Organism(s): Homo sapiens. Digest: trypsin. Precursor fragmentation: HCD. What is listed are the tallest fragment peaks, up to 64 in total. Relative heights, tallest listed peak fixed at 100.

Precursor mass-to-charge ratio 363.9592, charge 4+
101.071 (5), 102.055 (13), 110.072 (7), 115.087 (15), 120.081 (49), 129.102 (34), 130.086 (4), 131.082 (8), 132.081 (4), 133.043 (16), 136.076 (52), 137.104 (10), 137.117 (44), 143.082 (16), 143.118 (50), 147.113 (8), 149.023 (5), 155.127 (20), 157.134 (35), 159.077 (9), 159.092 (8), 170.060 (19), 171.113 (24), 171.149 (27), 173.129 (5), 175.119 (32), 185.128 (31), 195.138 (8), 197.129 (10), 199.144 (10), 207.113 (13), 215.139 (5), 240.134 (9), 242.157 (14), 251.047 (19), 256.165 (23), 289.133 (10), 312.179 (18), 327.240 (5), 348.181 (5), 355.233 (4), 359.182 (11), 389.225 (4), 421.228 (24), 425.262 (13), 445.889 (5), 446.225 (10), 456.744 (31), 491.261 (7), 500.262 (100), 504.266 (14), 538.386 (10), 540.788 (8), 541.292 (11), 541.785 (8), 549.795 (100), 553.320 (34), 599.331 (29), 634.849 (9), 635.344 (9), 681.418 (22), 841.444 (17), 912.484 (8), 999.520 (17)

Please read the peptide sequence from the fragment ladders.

The precursor at m/z 363.9592, charge 4+, has a neutral mass of 1451.808 Da.

The y series goes from the C-terminus, and its starting value is water plus a proton (19.018):
y1 175.119: +156.101 = R
y2 312.179: +137.060 = H
y3 425.262: +113.083 = L/I
y4 553.320: +128.058 = Q
y5 681.418: +128.098 = K
y6 841.444: +160.026 = C(+57.02)
y7 912.484: +71.040 = A
y8 999.520: +87.036 = S
Step from the final y ion to the whole peptide (MH+): 453.29 = a gap of unknown composition

Series: b; read from: N-terminus; start: a proton (1.007):
b2 185.128: +184.121 = a gap (could be A + L/I, in either order)
b3 256.165: +71.037 = A
b4 355.233: +99.068 = V

Joining the ladders at b 355.233 and y 999.520: 99.07 = V

Combined: {184.121}AVVSAC[+57.0215]KQLHR. These steps give only the mass of each gap. Read L as L or I.

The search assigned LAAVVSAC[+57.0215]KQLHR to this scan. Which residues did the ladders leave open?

LA accounts for the 184.121 gap (calc. 184.121).
Calculated mass 1451.803 Da; observed 1451.808 Da.

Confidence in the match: confident
Interpreted peaks: 101.071 = imm. Q, 110.072 = imm. H, 115.087 = int. AA-CO, 131.082 = int. SA-CO, 133.043 = imm. C(cam), 143.082 = int. AA, 143.118 = int. AV-CO, 157.134 = a2, 159.077 = int. SA, 171.113 = int. AV, 171.149 = int. VV-CO, 175.119 = y1, 185.128 = b2, 199.144 = int. VV, 256.165 = b3, 289.133 = int. C[+57.0215]K, 312.179 = y2, 327.240 = a4, 355.233 = b4, 421.228 = y6 2+, 425.262 = y3, 456.744 = y7 2+, 491.261 = y8-H2O 2+, 500.262 = y8 2+, 540.788 = y9-H2O 2+, 549.795 = y9 2+, 553.320 = y4, 599.331 = y10 2+, 634.849 = y11 2+, 681.418 = y5, 841.444 = y6, 912.484 = y7, 999.520 = y8